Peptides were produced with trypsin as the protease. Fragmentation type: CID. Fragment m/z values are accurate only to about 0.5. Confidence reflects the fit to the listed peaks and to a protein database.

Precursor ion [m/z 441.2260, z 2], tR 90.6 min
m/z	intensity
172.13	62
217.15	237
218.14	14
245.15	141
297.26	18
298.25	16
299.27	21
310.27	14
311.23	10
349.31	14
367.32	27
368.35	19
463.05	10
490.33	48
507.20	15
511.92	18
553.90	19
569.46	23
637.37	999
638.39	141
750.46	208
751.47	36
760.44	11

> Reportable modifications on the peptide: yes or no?
Modifications to report: none.

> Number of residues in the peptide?
Length: 7 residues.

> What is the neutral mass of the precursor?
The neutral mass is 880.437 Da, from (m/z − 1.00728) × 2.

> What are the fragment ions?
490.33 (y4); 637.37 (y5 +F); 750.46 (y6 +L); 245.15 (b2 +ML); 217.15 (a2); 638.39 (y5 iso1); 751.47 (y6 iso1)

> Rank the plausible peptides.
- MLFDVEK (high, 99%)